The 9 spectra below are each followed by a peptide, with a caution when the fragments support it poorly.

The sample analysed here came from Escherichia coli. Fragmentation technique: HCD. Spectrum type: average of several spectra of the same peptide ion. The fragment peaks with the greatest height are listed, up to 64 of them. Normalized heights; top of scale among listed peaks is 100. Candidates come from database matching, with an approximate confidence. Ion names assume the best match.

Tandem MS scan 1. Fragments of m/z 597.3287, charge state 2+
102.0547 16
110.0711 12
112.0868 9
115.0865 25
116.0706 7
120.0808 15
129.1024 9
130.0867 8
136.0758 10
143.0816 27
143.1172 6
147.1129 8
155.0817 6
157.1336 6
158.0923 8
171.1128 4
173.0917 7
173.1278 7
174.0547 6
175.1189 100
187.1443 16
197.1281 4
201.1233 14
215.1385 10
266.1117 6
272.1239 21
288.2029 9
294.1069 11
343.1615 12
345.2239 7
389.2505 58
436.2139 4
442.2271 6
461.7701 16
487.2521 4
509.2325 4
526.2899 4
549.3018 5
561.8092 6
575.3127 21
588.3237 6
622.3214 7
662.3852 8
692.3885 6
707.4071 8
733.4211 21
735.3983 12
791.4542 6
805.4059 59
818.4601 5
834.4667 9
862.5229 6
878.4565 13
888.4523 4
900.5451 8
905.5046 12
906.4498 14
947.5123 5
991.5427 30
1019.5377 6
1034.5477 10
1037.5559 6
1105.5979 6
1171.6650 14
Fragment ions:
y1 +R: 175.1189
y2 +I: 288.2029
y3 +T: 389.2505
y8²⁺: 461.7701
y9²⁺ +E: 526.2899
y10²⁺ +A: 561.8092
b2 +AA: 143.0816
b3 +E: 272.1239
b4 +A: 343.1615
b5 +V: 442.2271
b8 +IID[+21.9819]: 805.4059
b9 +T: 906.4498
b10 +I: 1019.5377
y1-NH3: 158.0923
y4-NH3: 509.2325
y5-NH3: 622.3214
y6-NH3: 735.3983
y7-NH3: 834.4667
y8-NH3: 905.5046
y9-NH3: 1034.5477
a2: 115.0865
a9: 878.4565
a10: 991.5427
p-H2O²⁺: 588.3237
internal AV-CO: 143.1172
internal AV: 171.1128
internal TI-CO: 187.1443
internal TI-H2O: 197.1281
internal TI: 215.1385
immonium E: 102.0547
immonium R-NH3: 112.0868
Call: AAEAVIIDTIR plus a sodium ion in place of a proton (+21.982 Da), site not determined - 0.99
Protein match: Nus factor SuhB (suhB, P0ADG4)

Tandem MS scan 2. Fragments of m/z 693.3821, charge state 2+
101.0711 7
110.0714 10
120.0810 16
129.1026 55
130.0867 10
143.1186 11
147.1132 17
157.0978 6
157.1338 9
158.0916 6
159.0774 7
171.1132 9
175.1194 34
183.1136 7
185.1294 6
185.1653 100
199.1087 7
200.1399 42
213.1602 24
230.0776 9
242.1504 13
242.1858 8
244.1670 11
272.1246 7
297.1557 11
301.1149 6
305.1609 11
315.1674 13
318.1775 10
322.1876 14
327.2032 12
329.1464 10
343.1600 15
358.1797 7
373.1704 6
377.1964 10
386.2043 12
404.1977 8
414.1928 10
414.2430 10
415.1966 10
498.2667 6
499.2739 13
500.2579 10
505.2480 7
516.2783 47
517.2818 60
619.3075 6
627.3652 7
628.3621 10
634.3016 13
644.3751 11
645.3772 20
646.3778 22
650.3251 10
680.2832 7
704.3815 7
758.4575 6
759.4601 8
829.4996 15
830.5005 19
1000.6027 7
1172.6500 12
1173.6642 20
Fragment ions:
y1 +K: 147.1132
y2 +P: 244.1670
y3 +C[+57.0215]: 404.1977
y4 +T: 505.2480
y6 +AK: 704.3815
b3 +NLV: 327.2032
y1-H2O: 129.1026
y1-NH3: 130.0867
y11-H2O²⁺: 627.3652
a2: 200.1399
immonium Q: 101.0711
Call: NLVQQVAKTC[+57.0215]PK - 0.90
Chemical formula: C59H104N18O18S; Protein match: Malate dehydrogenase (mdh, P61889)

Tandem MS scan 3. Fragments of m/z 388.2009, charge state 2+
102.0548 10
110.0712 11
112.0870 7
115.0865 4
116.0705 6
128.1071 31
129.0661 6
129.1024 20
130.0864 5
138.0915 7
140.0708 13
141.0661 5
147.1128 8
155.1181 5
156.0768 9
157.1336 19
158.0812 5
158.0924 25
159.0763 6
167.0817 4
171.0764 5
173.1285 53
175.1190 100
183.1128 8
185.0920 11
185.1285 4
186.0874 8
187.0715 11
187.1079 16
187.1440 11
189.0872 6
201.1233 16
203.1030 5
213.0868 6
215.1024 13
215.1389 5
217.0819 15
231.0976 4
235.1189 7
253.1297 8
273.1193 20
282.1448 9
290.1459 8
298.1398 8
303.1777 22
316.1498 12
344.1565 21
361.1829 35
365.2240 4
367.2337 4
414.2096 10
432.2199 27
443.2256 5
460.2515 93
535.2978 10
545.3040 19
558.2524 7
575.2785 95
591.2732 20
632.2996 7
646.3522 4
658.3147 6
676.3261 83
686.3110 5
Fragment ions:
y1 +R: 175.1190
y2 +D: 290.1459
y3 +A: 361.1829
y4 +V: 460.2515
y5 +D: 575.2785
y6 +T: 676.3261
b2 +VT: 201.1233
b3 +D: 316.1498
y1-NH3: 158.0924
y2-NH3: 273.1193
y3-NH3: 344.1565
y4-NH3: 443.2256
y5-NH3: 558.2524
y6-H2O: 658.3147
b2-H2O: 183.1128
b3-H2O: 298.1398
a2: 173.1285
internal AD-CO: 159.0763
internal AD: 187.0715
internal DV-CO: 187.1079
internal TD-CO: 189.0872
internal DV: 215.1024
internal TD: 217.0819
immonium R-NH3: 112.0870
Call: VTDVADR - 0.99
Chemical formula: C31H54N10O13; Protein match: Glycerophosphodiester phosphodiesterase, periplasmic (glpQ, P09394)

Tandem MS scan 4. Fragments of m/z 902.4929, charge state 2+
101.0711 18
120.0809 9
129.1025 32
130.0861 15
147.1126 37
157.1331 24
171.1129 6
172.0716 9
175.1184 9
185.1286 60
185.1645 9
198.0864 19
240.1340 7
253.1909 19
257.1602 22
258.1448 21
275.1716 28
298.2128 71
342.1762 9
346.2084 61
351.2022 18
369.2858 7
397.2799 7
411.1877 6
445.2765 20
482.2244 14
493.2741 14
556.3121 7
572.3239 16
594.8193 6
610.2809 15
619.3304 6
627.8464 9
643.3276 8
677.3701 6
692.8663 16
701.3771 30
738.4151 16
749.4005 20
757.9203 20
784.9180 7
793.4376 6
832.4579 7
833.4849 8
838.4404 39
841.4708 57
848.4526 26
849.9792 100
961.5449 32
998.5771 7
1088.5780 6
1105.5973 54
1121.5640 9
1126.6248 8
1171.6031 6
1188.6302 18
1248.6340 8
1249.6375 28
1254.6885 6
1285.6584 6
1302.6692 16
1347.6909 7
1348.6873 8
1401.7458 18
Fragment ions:
y1 +K: 147.1126
y2 +Q: 275.1716
y3 +A: 346.2084
y4 +V: 445.2765
y8: 961.5449
y9 +S[+57.0215]: 1105.5973
b2 +IA: 185.1286
b3 +I: 298.2128
b4 +V: 397.2799
y1-H2O: 129.1025
y1-NH3: 130.0861
y2-H2O: 257.1602
y2-NH3: 258.1448
y5-NH3: 556.3121
y9-NH3: 1088.5780
a2: 157.1331
a4: 369.2858
internal VA: 171.1129
immonium Q: 101.0711
immonium F: 120.0809
Call: IAIVNMGS[+57.0215]LFQQVAQK - 0.99
Chemical formula: C80H134N22O23S; Protein match: Chaperone protein Skp (skp, P0AEU7)

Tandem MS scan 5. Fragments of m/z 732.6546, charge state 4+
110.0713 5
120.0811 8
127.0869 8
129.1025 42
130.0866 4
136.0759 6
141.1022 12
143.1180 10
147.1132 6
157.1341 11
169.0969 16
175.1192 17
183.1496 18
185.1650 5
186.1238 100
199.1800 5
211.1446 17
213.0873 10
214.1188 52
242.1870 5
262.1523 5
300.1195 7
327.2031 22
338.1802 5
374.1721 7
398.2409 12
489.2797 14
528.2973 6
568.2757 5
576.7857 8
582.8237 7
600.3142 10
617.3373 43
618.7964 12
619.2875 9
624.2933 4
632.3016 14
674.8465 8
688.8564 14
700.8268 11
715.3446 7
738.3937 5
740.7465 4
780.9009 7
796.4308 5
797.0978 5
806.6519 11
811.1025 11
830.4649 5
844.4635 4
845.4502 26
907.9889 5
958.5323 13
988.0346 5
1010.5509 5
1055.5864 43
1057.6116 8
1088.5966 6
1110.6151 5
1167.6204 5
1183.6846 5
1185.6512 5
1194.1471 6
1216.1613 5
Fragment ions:
y1 +R: 175.1192
y2 +S: 262.1523
y5 +GGL: 489.2797
y6 +Q: 617.3373
y8 +ID: 845.4502
y9 +L: 958.5323
y10 +P: 1055.5864
y10²⁺: 528.2973
y11 +K: 1183.6846
y22²⁺: 1167.6204
y23²⁺ +P: 1216.1613
y23³⁺: 811.1025
b2 +NV: 214.1188
b3 +I: 327.2031
b4 +A: 398.2409
y6-NH3: 600.3142
y7-NH3: 715.3446
a2: 186.1238
internal PL-CO: 183.1496
internal PL: 211.1446
internal LK: 242.1870
Call: NVIAVPDSLTSQLLAALKPLIDQGGLSR with a potassium ion in place of a proton (+37.956 Da) (unlocalised) - 0.90
Protein match: USG-1 protein (usg, P08390)

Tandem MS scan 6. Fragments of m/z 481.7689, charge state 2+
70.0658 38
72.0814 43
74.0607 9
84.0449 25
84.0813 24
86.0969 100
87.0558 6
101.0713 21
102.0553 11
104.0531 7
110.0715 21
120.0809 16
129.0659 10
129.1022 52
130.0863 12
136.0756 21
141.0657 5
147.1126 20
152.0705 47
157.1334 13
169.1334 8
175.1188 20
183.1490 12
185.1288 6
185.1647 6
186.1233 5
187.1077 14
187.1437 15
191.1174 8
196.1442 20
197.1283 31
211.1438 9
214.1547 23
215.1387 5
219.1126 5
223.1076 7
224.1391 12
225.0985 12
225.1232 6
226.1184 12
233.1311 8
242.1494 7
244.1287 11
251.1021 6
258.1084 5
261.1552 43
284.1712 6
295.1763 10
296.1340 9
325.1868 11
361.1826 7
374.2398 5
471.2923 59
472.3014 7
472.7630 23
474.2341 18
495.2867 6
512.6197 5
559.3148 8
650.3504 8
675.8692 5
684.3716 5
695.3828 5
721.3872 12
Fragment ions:
y1 +K: 147.1126
y2 +N: 261.1552
y3 +I: 374.2398
y4 +P: 471.2923
y5 +Y[+15.9949]: 650.3504
y6 +A: 721.3872
b2 +QL: 242.1494
y1-H2O: 129.1022
y1-NH3: 130.0863
y2-NH3: 244.1287
b2-H2O: 224.1391
b2-NH3: 225.1232
b3-H2O: 295.1763
b4-H2O: 474.2341
b6-H2O: 684.3716
a1: 101.0713
a2: 214.1547
p-H2O²⁺: 472.7630
internal LA-CO: 157.1334
internal PI-CO: 183.1490
internal LA: 185.1288
internal PI: 211.1438
internal AY[+15.9949]-CO: 223.1076
internal AY[+15.9949]: 251.1021
internal PIN: 325.1868
immonium P: 70.0658
immonium Q-NH3: 84.0449
immonium K-NH3: 84.0813
immonium L/I: 86.0969
immonium N: 87.0558
immonium Y: 136.0756
y4 iso1: 472.3014
Call: QLAY[+15.9949]PINK - 0.99
Chemical formula: C44H71N11O13; Protein match: Small ribosomal subunit protein bS6 (rpsF, P02358)

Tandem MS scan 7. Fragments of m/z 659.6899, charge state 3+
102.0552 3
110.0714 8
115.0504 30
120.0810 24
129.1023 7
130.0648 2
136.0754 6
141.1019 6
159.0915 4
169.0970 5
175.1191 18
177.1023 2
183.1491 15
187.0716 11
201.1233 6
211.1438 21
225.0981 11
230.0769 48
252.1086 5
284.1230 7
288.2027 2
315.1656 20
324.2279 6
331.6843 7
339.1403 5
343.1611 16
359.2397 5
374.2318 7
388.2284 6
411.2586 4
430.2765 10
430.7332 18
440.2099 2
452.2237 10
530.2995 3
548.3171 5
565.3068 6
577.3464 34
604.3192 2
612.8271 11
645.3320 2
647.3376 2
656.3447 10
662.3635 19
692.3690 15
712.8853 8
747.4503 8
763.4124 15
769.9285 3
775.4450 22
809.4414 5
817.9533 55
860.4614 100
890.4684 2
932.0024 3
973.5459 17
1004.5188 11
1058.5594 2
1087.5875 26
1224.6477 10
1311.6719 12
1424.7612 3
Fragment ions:
y1 +R: 175.1191
y2 +L: 288.2027
y3 +A: 359.2397
y4 +A: 430.2765
y5 +F: 577.3464
y6 +D: 692.3690
y7 +A: 763.4124
y8 +P: 860.4614
y8²⁺: 430.7332
y9 +L: 973.5459
y10 +N: 1087.5875
y11 +H: 1224.6477
y11²⁺: 612.8271
y12 +S: 1311.6719
y12²⁺: 656.3447
y13 +L: 1424.7612
y13²⁺: 712.8853
y15²⁺ +PL: 817.9533
y17²⁺ +DL: 932.0024
b1 +[+43.0058]-A: 115.0504
b2 +D: 230.0769
b3 +L: 343.1611
b4 +P: 440.2099
b8: 890.4684
b9 +N: 1004.5188
y11-NH3²⁺: 604.3192
y12-H2O²⁺: 647.3376
y15-NH3²⁺: 809.4414
a3: 315.1656
internal PA-CO: 141.1019
internal PA: 169.0970
internal LP-CO: 183.1491
internal AD: 187.0716
internal LS: 201.1233
internal LP: 211.1438
internal SH: 225.0981
internal HN: 252.1086
internal PAD: 284.1230
internal LPL: 324.2279
internal SHN: 339.1403
internal PLLS: 411.2586
internal LSHN: 452.2237
internal PLLSH: 548.3171
internal PLLSHN: 662.3635
immonium H: 110.0714
immonium F: 120.0810
Call: [+43.0058]-ADLPLLSHNLPADFAALR - 0.99
Chemical formula: C89H141N25O26; Protein match: Threonine synthase (thrC, P00934)

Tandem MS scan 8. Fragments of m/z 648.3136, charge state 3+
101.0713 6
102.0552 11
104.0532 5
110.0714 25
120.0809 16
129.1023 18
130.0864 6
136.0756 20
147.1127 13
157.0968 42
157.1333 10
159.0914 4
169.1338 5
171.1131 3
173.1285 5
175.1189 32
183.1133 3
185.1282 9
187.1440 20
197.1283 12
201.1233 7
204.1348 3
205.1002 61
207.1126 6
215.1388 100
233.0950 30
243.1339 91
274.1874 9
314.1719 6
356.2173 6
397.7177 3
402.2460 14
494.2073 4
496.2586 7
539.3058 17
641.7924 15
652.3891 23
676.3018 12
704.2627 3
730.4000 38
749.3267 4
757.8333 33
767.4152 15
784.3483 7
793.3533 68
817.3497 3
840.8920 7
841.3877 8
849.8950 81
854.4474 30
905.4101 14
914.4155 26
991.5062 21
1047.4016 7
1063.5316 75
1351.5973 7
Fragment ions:
y1 +R: 175.1189
y2 +V: 274.1874
y3 +Q: 402.2460
y4 +H: 539.3058
y5 +L: 652.3891
y6 +D: 767.4152
y7 +S: 854.4474
y8 +H: 991.5062
y8²⁺: 496.2586
b2 +IE: 243.1339
b3 +I: 356.2173
a2: 215.1388
internal EIA: 314.1719
immonium Q: 101.0713
immonium E: 102.0552
immonium H: 110.0714
immonium Y: 136.0756
Call: IEIAYCGVCHSDLHQVR - 0.65 / IEIAYCGVCHSDIHQVR - 0.35

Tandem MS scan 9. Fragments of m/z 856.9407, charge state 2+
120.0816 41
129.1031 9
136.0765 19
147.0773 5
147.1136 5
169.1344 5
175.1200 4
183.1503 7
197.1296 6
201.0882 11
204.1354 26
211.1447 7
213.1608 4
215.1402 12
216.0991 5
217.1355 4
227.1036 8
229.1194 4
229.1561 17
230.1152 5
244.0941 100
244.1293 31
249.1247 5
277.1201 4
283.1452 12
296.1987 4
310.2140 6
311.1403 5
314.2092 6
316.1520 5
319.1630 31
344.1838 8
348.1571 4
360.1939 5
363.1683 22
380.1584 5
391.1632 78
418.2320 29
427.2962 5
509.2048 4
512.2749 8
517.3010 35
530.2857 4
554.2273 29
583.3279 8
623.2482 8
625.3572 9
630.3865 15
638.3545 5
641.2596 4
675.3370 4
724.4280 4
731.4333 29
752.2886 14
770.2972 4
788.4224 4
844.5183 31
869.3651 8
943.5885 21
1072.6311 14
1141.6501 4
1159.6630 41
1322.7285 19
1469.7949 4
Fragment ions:
y1 +K: 147.1136
y2 +G: 204.1354
y3 +D: 319.1630
y4 +V: 418.2320
y5 +V: 517.3010
y6 +I: 630.3865
y7 +T: 731.4333
y8 +L: 844.5183
y9 +V: 943.5885
y10 +E: 1072.6311
y11 +S: 1159.6630
y12 +Y: 1322.7285
y13 +F: 1469.7949
b2 +[+43.0058]-AE: 244.0941
b3 +F: 391.1632
b4 +Y: 554.2273
b5 +S: 641.2596
b6 +E: 770.2972
b7 +V: 869.3651
y1-H2O: 129.1031
y11-H2O: 1141.6501
b5-H2O: 623.2482
b6-H2O: 752.2886
a2: 216.0991
a3: 363.1683
internal LT-H2O: 197.1296
internal VL: 213.1608
internal LT: 215.1402
internal EV: 229.1194
internal EF-CO: 249.1247
internal EF: 277.1201
internal FY-CO: 283.1452
internal VLT-H2O: 296.1987
internal FY: 311.1403
internal VLT: 314.2092
internal SEV: 316.1520
internal VLTI: 427.2962
immonium F: 120.0816
immonium Y: 136.0765
Call: [+43.0058]-AEFYSEVLTIVVDGK - 0.99
Chemical formula: C78H121N17O26; Protein match: Large ribosomal subunit protein bL25 (rplY, P68919)